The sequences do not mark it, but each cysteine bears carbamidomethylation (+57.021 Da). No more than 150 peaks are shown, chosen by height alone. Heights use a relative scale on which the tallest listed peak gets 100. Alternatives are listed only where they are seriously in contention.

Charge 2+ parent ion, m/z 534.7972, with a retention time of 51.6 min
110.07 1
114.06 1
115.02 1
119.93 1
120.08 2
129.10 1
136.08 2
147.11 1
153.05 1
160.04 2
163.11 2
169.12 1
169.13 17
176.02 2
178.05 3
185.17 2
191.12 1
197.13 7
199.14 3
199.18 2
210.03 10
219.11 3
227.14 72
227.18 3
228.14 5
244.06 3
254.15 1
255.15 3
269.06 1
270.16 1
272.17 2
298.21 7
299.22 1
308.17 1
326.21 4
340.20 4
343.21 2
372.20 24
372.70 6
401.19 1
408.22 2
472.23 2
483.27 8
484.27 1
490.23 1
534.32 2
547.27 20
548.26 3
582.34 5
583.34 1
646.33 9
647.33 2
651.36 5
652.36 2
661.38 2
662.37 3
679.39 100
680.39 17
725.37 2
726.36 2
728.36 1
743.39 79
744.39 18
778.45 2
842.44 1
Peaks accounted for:
| m/z | ion |
|---|---|
| 272.17 | y2 +PR |
| 343.21 | y3 +A |
| 547.27 | y5 +GM[Oxidation] |
| 646.33 | y6 +V |
| 743.39 | y7 +P |
| 372.20 | y7²⁺ |
| 114.06 | b1 +[Acetyl]-A |
| 227.14 | b2 +L |
| 326.21 | b3 +V |
| 255.15 | y2-NH3 |
| 483.27 | y5-CH4SO |
| 582.34 | y6-CH4SO |
| 679.39 | y7-CH4SO |
| 726.36 | y7-NH3 |
| 340.20 | y7-CH4SO²⁺ |
| 199.14 | a2 |
| 298.21 | a3 |
| 169.13 | internal VP-CO |
| 197.13 | internal VP |
| 254.15 | internal PVG |
| 401.19 | internal PVGM[Oxidation] |
| 472.23 | internal PVGM[Oxidation]A |
| 228.14 | b2 isotope |
| 299.22 | a3 isotope |
| 372.70 | y7²⁺ isotope |
| 484.27 | y5-CH4SO isotope |
| 583.34 | y6-CH4SO isotope |
| 647.33 | y6 isotope |
| 680.39 | y7-CH4SO isotope |
| 744.39 | y7 isotope |
Hits: {"[Acetyl]-ALVPVGM[Oxidation]APR": "secure"}
Modifications: acetylation on the N-terminus and oxidation on M7
Monoisotopic mass: 1067.5798 Da
Precursor mass error: +0.1 ppm
Bonds covered: 7 of 9
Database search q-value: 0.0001

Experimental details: Digested with trypsin. Fragment spectra were generated by HCD and measured on Q Exactive.